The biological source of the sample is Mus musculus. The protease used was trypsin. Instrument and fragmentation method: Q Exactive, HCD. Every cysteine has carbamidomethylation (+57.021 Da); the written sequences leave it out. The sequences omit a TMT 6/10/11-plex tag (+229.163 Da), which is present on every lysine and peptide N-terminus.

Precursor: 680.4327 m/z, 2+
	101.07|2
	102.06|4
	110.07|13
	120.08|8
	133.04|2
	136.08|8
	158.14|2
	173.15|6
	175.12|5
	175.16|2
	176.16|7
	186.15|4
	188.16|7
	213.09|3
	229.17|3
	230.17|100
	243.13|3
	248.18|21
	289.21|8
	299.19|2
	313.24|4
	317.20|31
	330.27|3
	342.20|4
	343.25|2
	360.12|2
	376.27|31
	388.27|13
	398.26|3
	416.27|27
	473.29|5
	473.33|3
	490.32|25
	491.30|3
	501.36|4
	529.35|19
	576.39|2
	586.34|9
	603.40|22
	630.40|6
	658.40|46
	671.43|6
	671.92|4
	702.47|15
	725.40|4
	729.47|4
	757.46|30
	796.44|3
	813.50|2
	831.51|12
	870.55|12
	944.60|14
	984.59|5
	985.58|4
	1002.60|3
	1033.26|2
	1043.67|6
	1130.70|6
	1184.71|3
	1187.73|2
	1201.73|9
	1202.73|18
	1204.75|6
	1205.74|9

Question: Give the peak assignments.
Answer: y1 +K at 376.27 | y2 +N at 490.32 | y3 +I at 603.40 | y4 +V at 702.47 | y5 +E at 831.51 | y6 +L at 944.60 | y7 +V at 1043.67 | b1 +S at 317.20 | b2 +V at 416.27 | b3 +L at 529.35 | b4 +E at 658.40 | b5 +V at 757.46 | b6 +I at 870.55 | b7 +N at 984.59 | y2-NH3 at 473.29 | y5-H2O at 813.50 | b2-H2O at 398.26 | a1 at 289.21 | a2 at 388.27 | a3 at 501.36 | a4 at 630.40 | a5 at 729.47 | precursor-H2O++ at 671.43 | precursor-NH3++ at 671.92 | int(LE) at 243.13 | int(VLE) at 342.20 | imm(E) at 102.06 | whole tag at 230.17

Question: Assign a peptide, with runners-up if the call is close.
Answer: SVLEVINK - almost certain, 99%

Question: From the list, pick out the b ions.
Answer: b1, b2, b3, b4, b5, b6 and b7.

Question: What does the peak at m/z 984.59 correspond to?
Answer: The identity of the m/z 984.59 peak is b7: the first 7 residues (SVLEVIN), charge 1+.